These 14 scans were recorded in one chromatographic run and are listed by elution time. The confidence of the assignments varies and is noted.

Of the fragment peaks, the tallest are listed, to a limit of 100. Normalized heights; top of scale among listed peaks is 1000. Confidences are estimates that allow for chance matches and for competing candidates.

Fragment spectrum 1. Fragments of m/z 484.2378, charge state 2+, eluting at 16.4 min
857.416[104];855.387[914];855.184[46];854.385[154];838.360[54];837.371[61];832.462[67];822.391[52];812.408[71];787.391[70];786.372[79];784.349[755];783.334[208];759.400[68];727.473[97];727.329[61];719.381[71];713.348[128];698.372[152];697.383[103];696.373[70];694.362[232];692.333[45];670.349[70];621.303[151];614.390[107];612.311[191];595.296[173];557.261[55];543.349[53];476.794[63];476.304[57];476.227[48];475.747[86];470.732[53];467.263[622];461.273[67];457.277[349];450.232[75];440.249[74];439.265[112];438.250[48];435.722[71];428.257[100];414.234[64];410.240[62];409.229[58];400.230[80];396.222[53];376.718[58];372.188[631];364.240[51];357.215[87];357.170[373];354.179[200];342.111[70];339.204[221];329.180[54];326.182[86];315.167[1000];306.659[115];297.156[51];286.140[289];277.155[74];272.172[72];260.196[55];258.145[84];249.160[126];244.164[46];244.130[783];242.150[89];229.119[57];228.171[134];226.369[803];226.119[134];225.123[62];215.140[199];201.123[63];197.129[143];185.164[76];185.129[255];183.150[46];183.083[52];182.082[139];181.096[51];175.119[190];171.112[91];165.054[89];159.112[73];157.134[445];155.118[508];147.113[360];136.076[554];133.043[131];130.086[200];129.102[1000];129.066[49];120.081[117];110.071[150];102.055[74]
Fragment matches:
y1 +Y 182.082
y2 +C(+57.02) 342.111
y6 783.334
y7 +A 854.385
b2 +IA 185.129
b4 +SR 428.257
y7-NH3 837.371
a2 157.134
a3 244.164
imm(C(cam)) 133.043
imm(Y) 136.076
Peptide: IASRPTC(+57.02)Y, 0.60

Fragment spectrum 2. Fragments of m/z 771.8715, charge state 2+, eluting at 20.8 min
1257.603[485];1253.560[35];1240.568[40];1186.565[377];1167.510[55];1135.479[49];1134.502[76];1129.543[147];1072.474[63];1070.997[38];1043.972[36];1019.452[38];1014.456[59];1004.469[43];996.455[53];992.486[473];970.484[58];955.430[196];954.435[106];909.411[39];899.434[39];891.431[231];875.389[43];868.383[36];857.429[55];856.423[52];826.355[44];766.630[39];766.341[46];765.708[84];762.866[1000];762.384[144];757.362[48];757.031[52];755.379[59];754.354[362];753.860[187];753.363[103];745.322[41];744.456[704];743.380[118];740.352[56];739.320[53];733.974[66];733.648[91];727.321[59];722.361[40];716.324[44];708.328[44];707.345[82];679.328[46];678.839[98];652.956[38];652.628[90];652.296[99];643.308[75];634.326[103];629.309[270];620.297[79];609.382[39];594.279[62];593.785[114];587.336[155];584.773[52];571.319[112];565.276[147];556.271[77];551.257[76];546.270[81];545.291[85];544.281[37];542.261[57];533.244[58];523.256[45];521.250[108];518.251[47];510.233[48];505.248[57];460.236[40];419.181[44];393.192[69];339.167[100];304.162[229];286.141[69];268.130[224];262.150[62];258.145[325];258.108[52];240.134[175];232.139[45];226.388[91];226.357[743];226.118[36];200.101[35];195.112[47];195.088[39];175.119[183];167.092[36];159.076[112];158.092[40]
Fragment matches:
y1 +R 175.119
y2 +S 262.150
y3 +M 393.192
y4 +Q 521.250
y5 +L 634.326
y6 +Q 762.384
y7 +E 891.431
y8 +T 992.486
y9 +H 1129.543
y9(2+) 565.276
y10 +G 1186.565
y10(2+) 593.785
y11 +A 1257.603
y11(2+) 629.309
y12(2+) +V 678.839
b2 +E(+57.02)V 286.141
b5 +AGH 551.257
b8 +TEQ 909.411
y1-NH3 158.092
y9-H2O(2+) 556.271
y10-H2O(2+) 584.773
y11-NH3 1240.568
y11-H2O(2+) 620.297
b2-H2O 268.130
b3-H2O 339.167
b5-H2O 533.244
b9-H2O 1004.469
a1 159.076
a2 258.145
parent-H2O(2+) 762.866
internal GH-CO 167.092
internal GH 195.088
internal EQ 258.108
Peptide: E(+57.02)VAGHTEQLQMSR, 0.50 or (+57.02)-EVAGHTEQLQMSR, 0.20
The doubt is over which residue is modified.

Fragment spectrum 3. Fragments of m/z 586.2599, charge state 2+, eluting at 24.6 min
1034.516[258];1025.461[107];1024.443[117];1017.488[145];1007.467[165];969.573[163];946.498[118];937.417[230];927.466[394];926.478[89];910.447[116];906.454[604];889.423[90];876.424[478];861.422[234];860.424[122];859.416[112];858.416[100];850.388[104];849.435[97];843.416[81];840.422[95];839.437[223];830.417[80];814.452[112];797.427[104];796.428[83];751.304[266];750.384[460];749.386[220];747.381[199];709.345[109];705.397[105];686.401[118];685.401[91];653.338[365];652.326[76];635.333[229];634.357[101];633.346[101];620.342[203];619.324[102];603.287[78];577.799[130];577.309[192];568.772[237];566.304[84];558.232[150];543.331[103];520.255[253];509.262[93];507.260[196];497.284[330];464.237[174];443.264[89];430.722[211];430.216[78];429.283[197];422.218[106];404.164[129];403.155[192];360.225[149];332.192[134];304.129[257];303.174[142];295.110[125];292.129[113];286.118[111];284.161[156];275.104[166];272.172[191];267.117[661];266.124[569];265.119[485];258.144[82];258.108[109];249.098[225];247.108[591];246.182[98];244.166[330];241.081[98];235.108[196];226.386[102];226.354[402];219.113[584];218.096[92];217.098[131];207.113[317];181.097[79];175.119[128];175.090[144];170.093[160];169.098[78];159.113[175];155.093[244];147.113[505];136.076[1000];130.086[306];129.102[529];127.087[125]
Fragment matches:
y1 +R 175.119
y2 +P 272.172
y4 +PQ 497.284
y7 +VSS(+79.97) 850.388
y8 +S 937.417
y9 +S 1024.443
b2 +FS 235.108
y5-H3PO4 566.304
y6-H3PO4 653.338
y8-H3PO4 839.437
y9-H3PO4 926.478
b2-H2O 217.098
b3-H2O 304.129
a2 207.113
Peptide: FSSVSS(+79.97)PQPR, 0.85
Monoisotopic mass: 1170.5071 Da

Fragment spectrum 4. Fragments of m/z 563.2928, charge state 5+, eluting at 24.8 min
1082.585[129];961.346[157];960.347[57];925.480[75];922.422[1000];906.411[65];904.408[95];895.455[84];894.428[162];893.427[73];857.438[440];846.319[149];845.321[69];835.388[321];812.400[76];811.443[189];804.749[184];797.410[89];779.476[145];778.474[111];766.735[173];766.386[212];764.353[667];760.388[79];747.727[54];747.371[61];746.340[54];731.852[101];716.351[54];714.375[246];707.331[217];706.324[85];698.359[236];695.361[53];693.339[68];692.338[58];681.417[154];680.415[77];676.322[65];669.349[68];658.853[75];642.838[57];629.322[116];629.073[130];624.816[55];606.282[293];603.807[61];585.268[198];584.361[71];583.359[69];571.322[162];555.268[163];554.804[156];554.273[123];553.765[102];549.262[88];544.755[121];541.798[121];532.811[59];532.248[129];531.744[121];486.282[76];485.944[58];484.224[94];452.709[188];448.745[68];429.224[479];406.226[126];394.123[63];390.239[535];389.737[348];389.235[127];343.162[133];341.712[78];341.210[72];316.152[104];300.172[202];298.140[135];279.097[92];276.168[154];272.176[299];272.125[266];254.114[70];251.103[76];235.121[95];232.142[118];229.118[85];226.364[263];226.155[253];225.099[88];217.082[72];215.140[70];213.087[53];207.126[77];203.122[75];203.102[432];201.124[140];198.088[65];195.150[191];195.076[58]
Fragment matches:
y8 760.388
y9 +P 857.438
y9(2+) 429.224
y11 +PK 1082.585
y11(2+) 541.798
y13(2+) +PH 658.853
y20(3+) 695.361
y21(3+) +G 714.375
y24(3+) +N(+0.98)GV 804.749
b2 +LW 300.172
b13(2+) 692.338
b15(2+) +LP 797.410
b9-NH3 906.411
a2 272.176
Peptide: LWTN(+0.98)GVGGHHSHVLPHPKPPVESSGGK, 0.60

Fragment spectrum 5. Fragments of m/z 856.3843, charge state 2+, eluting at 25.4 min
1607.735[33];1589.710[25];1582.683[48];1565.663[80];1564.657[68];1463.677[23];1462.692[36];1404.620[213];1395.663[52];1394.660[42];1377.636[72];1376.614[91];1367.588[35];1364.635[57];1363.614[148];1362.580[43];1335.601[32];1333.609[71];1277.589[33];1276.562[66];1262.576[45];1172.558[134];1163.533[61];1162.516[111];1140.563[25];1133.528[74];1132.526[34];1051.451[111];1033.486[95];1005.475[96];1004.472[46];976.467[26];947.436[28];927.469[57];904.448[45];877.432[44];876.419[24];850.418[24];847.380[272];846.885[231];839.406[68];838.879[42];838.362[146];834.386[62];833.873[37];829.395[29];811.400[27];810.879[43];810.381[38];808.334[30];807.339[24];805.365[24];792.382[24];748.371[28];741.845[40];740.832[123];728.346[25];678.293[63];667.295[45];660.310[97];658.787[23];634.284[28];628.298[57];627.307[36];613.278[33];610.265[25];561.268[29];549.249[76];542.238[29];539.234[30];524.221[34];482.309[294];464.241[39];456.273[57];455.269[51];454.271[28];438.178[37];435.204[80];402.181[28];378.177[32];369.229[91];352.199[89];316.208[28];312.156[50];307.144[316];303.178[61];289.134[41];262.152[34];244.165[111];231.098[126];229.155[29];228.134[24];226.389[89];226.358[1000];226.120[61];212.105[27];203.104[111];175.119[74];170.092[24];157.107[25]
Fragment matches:
y2 +C(+57.02)K 307.144
y3 +A 378.177
y4 +G 435.204
y5 +N 549.249
y6 +E 678.293
y7 +E 807.339
y9 +PF 1051.451
y11 +C(+57.02)R 1367.588
y12(2+) +L 740.832
y13(2+) +E 805.365
b2 +TE 231.098
b5 +LC(+57.02)R 660.310
b7 +PF 904.448
b8 +E 1033.486
b9 +E 1162.516
b10 +N 1276.562
b11 +G 1333.609
b11(2+) 667.295
b12 +A 1404.620
b13 +C(+57.02) 1564.657
y2-H2O 289.134
b11-NH3(2+) 658.787
a2 203.104
parent-H2O(2+) 846.885
parent-NH3(2+) 847.380
b13+i 1565.663
Peptide: TELC(+57.02)RPFEENGAC(+57.02)K selected as M+1, 0.99
Monoisotopic mass: 1709.7501 Da

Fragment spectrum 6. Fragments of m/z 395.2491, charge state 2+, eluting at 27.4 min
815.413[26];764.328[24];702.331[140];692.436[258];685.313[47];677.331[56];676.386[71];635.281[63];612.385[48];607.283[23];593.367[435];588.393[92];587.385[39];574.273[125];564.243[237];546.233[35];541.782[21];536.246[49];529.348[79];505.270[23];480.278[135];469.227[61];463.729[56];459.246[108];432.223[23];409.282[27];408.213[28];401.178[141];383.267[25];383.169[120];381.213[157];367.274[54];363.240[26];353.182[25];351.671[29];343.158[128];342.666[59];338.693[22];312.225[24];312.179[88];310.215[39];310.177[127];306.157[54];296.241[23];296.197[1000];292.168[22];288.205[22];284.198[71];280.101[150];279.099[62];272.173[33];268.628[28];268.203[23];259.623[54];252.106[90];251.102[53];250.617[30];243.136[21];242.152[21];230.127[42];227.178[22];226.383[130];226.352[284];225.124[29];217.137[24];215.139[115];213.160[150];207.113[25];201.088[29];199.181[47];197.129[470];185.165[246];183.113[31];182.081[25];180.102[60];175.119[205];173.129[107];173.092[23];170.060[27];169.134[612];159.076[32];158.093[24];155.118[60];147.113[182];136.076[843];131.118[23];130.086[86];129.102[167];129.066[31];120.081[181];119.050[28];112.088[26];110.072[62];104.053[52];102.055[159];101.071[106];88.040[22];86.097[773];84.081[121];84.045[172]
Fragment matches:
y1 +K 147.113
y2 +Y 310.177
y3 +A 381.213
y4 +V 480.278
y5 +I 593.367
y6 +V 692.436
b2 +PV 197.129
b3 +I 310.215
b4 +V 409.282
y1-H2O 129.102
y1-NH3 130.086
y2-H2O 292.168
a2 169.134
internal IVA 284.198
internal VIVA 383.267
imm(K-NH3) 84.081
imm(L/I) 86.097
imm(Y) 136.076
Peptide: PVIVAYK, 0.99
Monoisotopic mass: 788.4796 Da

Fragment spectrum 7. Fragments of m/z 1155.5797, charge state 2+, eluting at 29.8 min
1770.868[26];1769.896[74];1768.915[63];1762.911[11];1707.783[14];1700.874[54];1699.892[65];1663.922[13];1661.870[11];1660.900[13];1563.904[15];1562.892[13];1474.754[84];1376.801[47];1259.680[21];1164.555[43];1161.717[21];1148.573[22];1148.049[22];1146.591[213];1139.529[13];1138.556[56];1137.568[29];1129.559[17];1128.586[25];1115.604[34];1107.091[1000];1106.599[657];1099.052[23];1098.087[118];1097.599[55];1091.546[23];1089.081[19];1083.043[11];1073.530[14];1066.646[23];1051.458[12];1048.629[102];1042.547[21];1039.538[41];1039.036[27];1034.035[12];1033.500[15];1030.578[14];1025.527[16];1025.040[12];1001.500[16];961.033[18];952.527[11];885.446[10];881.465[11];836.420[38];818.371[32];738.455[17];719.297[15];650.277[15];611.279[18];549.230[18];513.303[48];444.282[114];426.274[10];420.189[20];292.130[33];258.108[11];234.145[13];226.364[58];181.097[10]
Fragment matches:
y2 +SK 234.145
y4 +PL 444.282
y5 +S(+79.97) 611.279
y7 +PK 836.420
y10 +PGR 1146.591
y11 +L 1259.680
y15 1660.900
y16(2+) +T 881.465
b2 +YQ 292.130
b3 +Q 420.189
b4 +E 549.230
b5 +T 650.277
b9 1051.458
b10 +L 1164.555
b15 1699.892
y4-H2O 426.274
y5-H3PO4 513.303
y7-H3PO4 738.455
y10-H3PO4 1048.629
y10-H2O 1128.586
y11-H3PO4 1161.717
y13-H3PO4 1376.801
y15-H3PO4 1562.892
y18-H3PO4(2+) 961.033
y18-NH3(2+) 1001.500
b6-H2O 719.297
b7-H2O 818.371
b16-H3PO4 1768.915
b19-H2O(2+) 1073.530
parent-H3PO4(2+) 1106.599
internal QE 258.108
parent-H3PO4(2+)+i 1107.091
y15-H3PO4+i 1563.904
Peptide: YQQETSVSQLPGRPKS(+79.97)PLSK, 0.99
Monoisotopic mass: 2309.1417 Da

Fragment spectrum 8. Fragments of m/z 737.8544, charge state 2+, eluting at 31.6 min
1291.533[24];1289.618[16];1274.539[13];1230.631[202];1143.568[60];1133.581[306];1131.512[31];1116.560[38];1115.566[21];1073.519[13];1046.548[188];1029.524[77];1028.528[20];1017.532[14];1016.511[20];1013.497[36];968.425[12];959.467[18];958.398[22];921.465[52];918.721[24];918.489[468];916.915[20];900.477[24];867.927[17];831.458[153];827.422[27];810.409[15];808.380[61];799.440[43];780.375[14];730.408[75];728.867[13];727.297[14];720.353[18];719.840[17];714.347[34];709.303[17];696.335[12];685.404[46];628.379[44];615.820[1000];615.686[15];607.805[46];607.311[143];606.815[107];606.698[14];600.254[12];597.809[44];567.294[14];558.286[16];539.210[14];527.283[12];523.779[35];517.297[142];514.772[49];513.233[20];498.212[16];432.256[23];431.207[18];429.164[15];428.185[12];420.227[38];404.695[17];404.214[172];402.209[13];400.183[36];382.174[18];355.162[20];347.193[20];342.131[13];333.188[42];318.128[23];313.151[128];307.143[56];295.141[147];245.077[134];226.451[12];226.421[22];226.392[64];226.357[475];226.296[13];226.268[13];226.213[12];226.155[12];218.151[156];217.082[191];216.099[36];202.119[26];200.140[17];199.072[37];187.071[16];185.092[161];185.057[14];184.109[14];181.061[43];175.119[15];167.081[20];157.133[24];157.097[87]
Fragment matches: none
Peptide: unknown

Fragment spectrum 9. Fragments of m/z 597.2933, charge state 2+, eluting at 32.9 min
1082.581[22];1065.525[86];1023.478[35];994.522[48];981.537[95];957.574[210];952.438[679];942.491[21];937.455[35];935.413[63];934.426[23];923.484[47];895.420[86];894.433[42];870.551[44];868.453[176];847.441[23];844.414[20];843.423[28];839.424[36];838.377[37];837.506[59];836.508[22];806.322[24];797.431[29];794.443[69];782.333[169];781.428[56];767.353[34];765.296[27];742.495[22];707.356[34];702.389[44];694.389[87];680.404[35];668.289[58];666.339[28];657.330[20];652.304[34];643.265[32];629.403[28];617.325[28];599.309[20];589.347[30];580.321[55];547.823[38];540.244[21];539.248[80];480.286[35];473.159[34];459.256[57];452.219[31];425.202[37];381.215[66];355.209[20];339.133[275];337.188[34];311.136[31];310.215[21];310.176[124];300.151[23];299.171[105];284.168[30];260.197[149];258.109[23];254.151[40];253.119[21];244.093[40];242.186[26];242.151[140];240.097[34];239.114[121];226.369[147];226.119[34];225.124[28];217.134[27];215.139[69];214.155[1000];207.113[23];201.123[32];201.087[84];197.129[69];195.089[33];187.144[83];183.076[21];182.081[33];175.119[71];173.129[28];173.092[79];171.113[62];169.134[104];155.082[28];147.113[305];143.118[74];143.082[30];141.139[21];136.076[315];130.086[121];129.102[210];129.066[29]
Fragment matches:
y1 +K 147.113
y2 +Y 310.176
y3 +D 425.202
y4 +N 539.248
y5 +E 668.289
y6 +N 782.333
y7 +L 895.420
y8 +G 952.438
y9 +L 1065.525
b1 +(+57.02)-A 129.066
b2 +L 242.151
b3 +G 299.171
y1-H2O 129.102
y1-NH3 130.086
y8-H2O 934.426
y8-NH3 935.413
a2 214.155
internal LG-CO 143.118
internal LG 171.113
internal NE 244.093
imm(Y) 136.076
Peptide: (+57.02)-ALGLNENDYK, 0.70

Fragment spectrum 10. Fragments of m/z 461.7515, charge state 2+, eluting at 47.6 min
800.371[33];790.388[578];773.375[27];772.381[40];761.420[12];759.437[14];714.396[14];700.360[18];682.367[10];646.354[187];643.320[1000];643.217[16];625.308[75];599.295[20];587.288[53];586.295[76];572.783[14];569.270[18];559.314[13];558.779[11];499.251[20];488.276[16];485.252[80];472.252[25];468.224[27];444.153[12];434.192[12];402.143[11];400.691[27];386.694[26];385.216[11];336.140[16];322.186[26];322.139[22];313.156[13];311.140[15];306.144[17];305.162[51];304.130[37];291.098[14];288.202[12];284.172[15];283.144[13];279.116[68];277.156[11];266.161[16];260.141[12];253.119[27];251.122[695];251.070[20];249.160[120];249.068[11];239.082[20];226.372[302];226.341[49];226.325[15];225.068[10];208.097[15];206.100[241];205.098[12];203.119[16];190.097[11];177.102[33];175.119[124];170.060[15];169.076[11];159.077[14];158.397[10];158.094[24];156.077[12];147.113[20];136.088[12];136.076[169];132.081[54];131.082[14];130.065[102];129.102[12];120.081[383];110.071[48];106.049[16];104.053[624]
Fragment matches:
y1 +R 175.119
y2 +L 288.202
y4 +AE 488.276
y5 +A 559.314
y6 +S 646.354
y7 +I 759.437
b2 +YI 277.156
y1-NH3 158.094
a2 249.160
imm(Y) 136.076
Peptide: YISAAELR, 0.80

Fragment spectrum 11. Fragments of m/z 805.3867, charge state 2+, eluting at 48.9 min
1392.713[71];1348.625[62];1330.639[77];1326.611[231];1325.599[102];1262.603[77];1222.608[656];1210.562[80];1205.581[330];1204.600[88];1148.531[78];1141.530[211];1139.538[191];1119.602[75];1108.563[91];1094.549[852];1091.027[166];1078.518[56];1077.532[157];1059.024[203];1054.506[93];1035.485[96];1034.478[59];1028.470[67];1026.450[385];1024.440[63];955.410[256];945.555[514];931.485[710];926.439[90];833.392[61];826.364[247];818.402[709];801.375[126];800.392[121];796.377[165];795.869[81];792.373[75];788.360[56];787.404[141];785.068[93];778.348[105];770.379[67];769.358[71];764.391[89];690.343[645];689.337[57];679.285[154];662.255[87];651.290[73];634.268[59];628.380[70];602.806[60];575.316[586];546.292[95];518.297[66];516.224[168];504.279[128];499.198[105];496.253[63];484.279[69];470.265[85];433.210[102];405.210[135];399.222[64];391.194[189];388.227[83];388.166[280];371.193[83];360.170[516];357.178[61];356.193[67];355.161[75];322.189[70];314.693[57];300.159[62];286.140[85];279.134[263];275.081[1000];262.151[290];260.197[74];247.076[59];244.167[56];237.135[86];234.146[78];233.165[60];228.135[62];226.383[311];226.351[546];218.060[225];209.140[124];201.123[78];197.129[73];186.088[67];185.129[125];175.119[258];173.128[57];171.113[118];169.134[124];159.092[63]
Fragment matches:
y1 +R 175.119
y2 +S 262.151
y3 +E 391.194
y4 +I 504.279
y5 +A 575.316
y6 +N(+0.98) 690.343
y7 +Q 818.402
y8 +L 931.485
y9 +Y 1094.549
y10 +Q 1222.608
y12 +GI 1392.713
b2 +C(+57.02)G 218.060
b3 +G 275.081
b4 +I 388.166
b5 +Q 516.224
b6 +Y 679.285
b7 +L 792.373
b12 1348.625
y7-H2O 800.392
y7-NH3 801.375
y9-NH3 1077.532
y10-H2O 1204.600
y10-NH3 1205.581
y10-H2O(2+) 602.806
b5-NH3 499.198
b6-NH3 662.255
a4 360.170
a6 651.290
parent-H2O(2+) 796.377
internal GI 171.113
internal AI 185.129
internal GGI 228.135
internal N(+0.98)AI 300.159
internal GGIQ 356.193
internal LQN(+0.98) 357.178
internal IQYL 518.297
Peptide: C(+57.02)GGIQYLQN(+0.98)AIESR, 0.99
Monoisotopic mass: 1608.7566 Da

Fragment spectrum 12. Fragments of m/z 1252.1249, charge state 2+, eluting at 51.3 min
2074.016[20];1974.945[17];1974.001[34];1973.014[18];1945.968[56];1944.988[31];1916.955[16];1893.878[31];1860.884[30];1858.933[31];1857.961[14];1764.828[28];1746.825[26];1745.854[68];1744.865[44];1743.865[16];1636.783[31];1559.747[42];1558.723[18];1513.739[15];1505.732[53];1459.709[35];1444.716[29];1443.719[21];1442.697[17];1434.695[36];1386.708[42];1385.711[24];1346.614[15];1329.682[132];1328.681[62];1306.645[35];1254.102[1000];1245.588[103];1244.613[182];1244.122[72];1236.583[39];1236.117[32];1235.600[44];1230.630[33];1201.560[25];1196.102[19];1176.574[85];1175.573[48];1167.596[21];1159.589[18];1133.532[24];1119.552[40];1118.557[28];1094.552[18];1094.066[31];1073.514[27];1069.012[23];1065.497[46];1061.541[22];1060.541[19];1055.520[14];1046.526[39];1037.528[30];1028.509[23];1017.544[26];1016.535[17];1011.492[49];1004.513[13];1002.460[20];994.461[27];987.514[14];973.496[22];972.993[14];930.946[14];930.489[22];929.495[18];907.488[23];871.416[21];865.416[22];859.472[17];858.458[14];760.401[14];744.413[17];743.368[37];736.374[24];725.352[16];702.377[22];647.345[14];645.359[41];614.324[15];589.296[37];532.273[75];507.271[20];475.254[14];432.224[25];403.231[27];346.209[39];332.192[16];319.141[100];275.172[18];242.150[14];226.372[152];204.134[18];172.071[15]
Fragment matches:
y2 +QK 275.172
y3 +A 346.209
y4 +E 475.254
y5 +G 532.273
y6 +L 645.359
y7 +V 744.413
y8 +N 858.458
y9 +A 929.495
y10 +S 1016.535
y13 +PSQ 1328.681
y14 +D 1443.719
y15 +D 1558.723
y16 +K(+57.02) 1743.865
b2 +NG 172.071
b3 +F 319.141
b4 +I 432.224
b7 +QSL 760.401
b9 +K(+57.02)D 1060.541
b10 +D 1175.573
b7-NH3 743.368
b16-H2O(2+) 871.416
b9+i 1061.541
y14+i 1444.716
Peptide: NGFIQSLK(+57.02)DDPSQSANVLGEAQK, 0.85
Monoisotopic mass: 2502.2350 Da

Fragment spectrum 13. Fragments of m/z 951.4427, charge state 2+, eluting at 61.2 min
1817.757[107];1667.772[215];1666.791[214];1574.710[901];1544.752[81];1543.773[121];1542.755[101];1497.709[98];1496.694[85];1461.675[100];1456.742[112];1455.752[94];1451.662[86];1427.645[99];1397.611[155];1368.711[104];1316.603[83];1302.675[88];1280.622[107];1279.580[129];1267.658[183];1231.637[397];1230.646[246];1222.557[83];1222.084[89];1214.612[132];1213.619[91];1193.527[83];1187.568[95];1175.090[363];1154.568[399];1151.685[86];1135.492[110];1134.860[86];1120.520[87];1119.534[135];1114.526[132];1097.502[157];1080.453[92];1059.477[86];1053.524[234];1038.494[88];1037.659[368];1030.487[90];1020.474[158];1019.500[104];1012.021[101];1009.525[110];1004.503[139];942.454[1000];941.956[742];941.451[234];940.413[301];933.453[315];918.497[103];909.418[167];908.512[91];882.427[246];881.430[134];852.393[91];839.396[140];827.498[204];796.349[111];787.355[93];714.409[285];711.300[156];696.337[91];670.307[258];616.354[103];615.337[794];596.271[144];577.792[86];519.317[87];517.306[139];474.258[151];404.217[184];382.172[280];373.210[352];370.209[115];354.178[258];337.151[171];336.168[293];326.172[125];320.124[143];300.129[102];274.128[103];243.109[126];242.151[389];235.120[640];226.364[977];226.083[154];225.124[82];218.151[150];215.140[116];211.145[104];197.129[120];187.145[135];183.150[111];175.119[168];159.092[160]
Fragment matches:
y3 +PEK 373.210
y4 +T 474.258
y11 1397.611
y12 +V 1496.694
y14 +GI 1666.791
y15(2+) +P 882.427
b2 +HP 235.120
b12 1427.645
b3-H2O 274.128
parent-H2O(2+) 941.956
parent-H2O(2+)+i 942.454
y12+i 1497.709
Peptide: HPGIVNLEC(+57.02)MFETPEK selected as M+1, 0.35

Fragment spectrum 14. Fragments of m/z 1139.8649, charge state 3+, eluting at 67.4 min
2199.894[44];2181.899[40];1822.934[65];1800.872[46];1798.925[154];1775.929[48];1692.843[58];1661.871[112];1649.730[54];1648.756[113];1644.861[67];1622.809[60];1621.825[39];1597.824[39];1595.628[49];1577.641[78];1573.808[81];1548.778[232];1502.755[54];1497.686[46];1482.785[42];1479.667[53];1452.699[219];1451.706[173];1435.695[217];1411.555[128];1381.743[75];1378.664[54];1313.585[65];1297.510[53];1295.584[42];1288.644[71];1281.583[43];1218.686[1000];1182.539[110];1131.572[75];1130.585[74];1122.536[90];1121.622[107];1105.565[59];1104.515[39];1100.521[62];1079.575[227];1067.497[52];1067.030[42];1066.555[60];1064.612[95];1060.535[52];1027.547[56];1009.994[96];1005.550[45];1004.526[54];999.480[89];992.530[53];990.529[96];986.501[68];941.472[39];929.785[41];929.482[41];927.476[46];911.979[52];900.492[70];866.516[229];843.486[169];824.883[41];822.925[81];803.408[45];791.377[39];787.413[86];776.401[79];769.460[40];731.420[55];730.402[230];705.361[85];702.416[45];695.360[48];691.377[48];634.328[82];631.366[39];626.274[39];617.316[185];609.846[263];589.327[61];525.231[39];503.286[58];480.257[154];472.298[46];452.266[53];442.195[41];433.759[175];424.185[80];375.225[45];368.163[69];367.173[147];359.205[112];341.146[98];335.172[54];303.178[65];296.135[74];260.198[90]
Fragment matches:
y3 +PSR 359.205
y7 769.460
y8 +P 866.516
y8(2+) 433.759
y10 +PT 1064.612
y11 +G 1121.622
y12 +P 1218.686
y12(2+) 609.846
y13 +Y 1381.743
y13(2+) 691.377
y14 +T 1482.785
y15 +D 1597.824
y17 +PQ 1822.934
y17(2+) 911.979
b12 1297.510
b13 +N 1411.555
b15 +PS 1595.628
b20 2199.894
b13-H3PO4 1313.585
b15-H2O 1577.641
b20-H2O 2181.899
internal PQD 341.146
internal PQDT 442.195
internal PSPQD 525.231
internal PSPQDT 626.274
Peptide: T(+79.97)SSDSALHTSVMNPSPQDTYPGPTPPSILPSR, 0.30 or TSSDS(+79.97)ALHTSVMNPSPQDTYPGPTPPSILPSR, 0.15 or TSSDSALHTS(+79.97)VMNPSPQDTYPGPTPPSILPSR, 0.15 or TSS(+79.97)DSALHTSVMNPSPQDTYPGPTPPSILPSR, 0.10
The doubt is over which residue is modified.

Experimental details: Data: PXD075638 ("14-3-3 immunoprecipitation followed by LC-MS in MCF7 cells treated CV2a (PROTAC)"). Sample organism: Homo sapiens. The study tests whether a molecular glue-based PROTAC (CV2a), linking a 14-3-3/ERα stabilizer to a VHL ligand, stabilizes the 14-3-3/ERα complex in cells. MCF7 cells were treated with vehicle (DMSO) or 10 µM CV2a for 6 or 24 h, and endogenous 14-3-3 was immunoprecipitated and its interactors were profiled by label-free LC-MS/MS. Sample details: strain: MCF7; material: cells; extract: pan-14-3-3 immunoprecipitation. The protease used was trypsin. MS2 spectra: HCD, acquired on Orbitrap Exploris 480.